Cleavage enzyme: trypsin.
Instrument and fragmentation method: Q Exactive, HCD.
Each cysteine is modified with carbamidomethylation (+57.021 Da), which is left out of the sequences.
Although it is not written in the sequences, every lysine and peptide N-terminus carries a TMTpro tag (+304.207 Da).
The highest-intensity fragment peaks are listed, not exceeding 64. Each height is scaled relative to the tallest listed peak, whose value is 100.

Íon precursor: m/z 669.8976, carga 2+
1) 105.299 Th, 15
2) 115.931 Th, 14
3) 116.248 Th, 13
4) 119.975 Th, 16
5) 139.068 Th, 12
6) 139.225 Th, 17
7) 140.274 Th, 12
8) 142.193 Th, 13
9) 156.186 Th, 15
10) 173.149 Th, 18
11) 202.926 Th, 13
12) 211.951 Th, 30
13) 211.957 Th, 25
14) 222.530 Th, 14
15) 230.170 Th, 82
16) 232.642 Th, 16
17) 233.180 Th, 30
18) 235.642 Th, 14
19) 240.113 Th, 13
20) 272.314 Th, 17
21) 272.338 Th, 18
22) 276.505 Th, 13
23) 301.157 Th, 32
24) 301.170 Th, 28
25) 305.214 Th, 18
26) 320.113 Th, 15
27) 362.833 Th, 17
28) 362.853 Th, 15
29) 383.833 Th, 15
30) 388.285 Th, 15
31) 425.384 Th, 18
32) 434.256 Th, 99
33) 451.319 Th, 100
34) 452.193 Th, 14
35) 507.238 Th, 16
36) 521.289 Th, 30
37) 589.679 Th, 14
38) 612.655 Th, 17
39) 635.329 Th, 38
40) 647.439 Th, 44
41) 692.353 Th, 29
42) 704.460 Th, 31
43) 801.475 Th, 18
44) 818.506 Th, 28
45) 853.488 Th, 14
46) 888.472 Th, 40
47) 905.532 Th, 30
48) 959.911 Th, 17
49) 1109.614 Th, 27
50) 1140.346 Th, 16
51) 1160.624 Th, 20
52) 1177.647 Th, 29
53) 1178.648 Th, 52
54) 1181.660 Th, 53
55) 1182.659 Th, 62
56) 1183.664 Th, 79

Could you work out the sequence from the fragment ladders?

The neutral mass of the precursor (m/z 669.8976, 2+) is 1337.781 Da.

Series: y; read from: C-terminus; start: water plus a proton (19.018):
y1 451.319: +432.301 = K(+304.21)
y3 647.439: +196.120 = possibly P + V (order not shown)
y4 704.460: +57.021 = G
y5 818.506: +114.046 = N
y6 905.532: +87.026 = S
Whole peptide (MH+) minus the last y ion: 433.26 = E with the terminal +304.21

b series (read from the N-terminus; start 1.007, a proton):
b1 434.256: +433.249 = E with the terminal +304.21
b2 521.289: +87.033 = S
b3 635.329: +114.040 = N
b4 692.353: +57.024 = G
b6 888.472: +196.119 = possibly P + V (order not shown)
Delta (MH+ - H2O - last b): 432.31 = K(+304.21)

These singly charged ions give only part of the sequence: ESNG<gap 196.119>K.

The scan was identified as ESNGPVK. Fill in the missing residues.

196.119 = PV (calculated 196.121)
Its calculated mass is 1337.780 Da, and the precursor gives 1337.781.

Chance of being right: 98%
Peak identities:
m/z 451.319: y1
m/z 434.256: b1
m/z 647.439: y3
m/z 888.472: b6
m/z 635.329: b3
m/z 704.460: y4
m/z 905.532: y6
m/z 521.289: b2
m/z 692.353: b4
m/z 818.506: y5
m/z 801.475: y5-NH3
m/z 305.214: intact tag